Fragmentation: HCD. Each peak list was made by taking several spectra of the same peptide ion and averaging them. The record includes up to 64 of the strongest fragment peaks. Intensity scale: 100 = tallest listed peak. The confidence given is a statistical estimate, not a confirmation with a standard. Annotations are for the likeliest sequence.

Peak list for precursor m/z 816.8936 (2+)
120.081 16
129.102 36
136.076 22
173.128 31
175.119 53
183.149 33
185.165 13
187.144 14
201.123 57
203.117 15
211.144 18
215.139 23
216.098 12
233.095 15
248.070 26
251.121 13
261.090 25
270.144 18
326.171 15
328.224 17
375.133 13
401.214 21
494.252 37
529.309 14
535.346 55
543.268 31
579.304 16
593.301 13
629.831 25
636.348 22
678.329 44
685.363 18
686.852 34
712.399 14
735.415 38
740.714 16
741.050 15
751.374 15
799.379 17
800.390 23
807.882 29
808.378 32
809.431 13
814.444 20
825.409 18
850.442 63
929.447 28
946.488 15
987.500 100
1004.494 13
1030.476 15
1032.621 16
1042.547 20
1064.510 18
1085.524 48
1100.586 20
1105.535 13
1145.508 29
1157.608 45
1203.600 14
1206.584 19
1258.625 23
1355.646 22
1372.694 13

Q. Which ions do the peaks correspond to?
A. imm. F = 120.08, int. SL-CO = 173.13, y1 = 175.12, int. SL = 201.12, int. NT = 216.10, a2 = 233.10, b2 = 261.09, b3 = 375.13, y8²⁺ = 494.25, y10²⁺ = 579.30, y11²⁺ = 629.83, y5 = 636.35, y12²⁺ = 686.85, y6 = 735.42, y13²⁺ = 751.37, precursor-H2O²⁺ = 807.88, precursor-NH3²⁺ = 808.38, y7 = 850.44, y8 = 987.50, y9 = 1100.59, y10 = 1157.61, y12 = 1372.69

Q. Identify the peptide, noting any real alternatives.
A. MENTGLHDVNFSLR
Confidence: almost certain, 99%

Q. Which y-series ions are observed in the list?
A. y1, y5, y6, y7, y8, y9, y10, y11, y12 and y13.

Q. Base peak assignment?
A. The ion y8 gives the peak at m/z 987.500; it corresponds to the last 8 residues (HDVNFSLR), charge 1+.

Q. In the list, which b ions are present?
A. b2 and b3.

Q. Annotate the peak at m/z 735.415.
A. The signal at m/z 735.415 corresponds to y6, namely the last 6 residues (VNFSLR), charge 1+.